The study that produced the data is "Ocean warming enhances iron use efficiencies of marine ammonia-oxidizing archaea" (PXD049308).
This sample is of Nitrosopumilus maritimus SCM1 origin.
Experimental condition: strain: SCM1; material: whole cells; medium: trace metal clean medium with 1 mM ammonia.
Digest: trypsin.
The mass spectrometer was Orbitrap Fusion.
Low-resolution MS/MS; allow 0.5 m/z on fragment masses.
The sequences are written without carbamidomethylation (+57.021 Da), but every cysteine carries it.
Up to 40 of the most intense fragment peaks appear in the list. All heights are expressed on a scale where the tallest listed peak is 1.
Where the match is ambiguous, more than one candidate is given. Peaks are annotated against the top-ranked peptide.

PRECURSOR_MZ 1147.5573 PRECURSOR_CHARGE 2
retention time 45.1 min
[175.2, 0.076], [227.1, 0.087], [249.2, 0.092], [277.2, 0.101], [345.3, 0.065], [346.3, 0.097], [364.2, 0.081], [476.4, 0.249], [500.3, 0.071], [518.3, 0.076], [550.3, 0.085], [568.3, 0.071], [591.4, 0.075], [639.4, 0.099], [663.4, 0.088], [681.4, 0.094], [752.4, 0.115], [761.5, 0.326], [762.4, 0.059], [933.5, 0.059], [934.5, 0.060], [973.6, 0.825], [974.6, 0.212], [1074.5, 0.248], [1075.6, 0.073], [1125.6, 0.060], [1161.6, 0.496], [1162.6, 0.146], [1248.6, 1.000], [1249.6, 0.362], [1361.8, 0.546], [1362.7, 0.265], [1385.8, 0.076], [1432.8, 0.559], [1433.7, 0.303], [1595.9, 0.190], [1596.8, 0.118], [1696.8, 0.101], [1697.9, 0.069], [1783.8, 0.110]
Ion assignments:
y1: 175.2
y3: 345.3
y4: 476.4
y5: 591.4
y7: 761.5
y9: 973.6
y10: 1074.5
y11: 1161.6
y12: 1248.6
y13: 1361.8
y14: 1432.8
y15: 1595.9
y16: 1696.8
y17: 1783.8
b2: 277.2
b3: 364.2
b8: 933.5
b3-H2O: 346.3
b6-H2O: 681.4
a2: 249.2
y7 13C: 762.4
y9 13C: 974.6
y10 13C: 1075.6
y11 13C: 1162.6
y12 13C: 1249.6
y13 13C: 1362.7
y14 13C: 1433.7
y15 13C: 1596.8
y16 13C: 1697.9
Possible identities:
1. LYSFSTYALSSTPDGLDMGLR 99%
Mass error: +2.8 ppm; Share of listed intensity explained: 89%; Backbone bonds with an ion: 16 of 20; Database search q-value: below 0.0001; From protein: succinate dehydrogenase (Nmar_0258, A9A326); Location: 202-222; Taxon: Nitrosopumilus maritimus; Observed mass: 2293.100 Da; Order not fixed by the main ion series: L1-Y2, P13-D14, G15-L16, G19-L20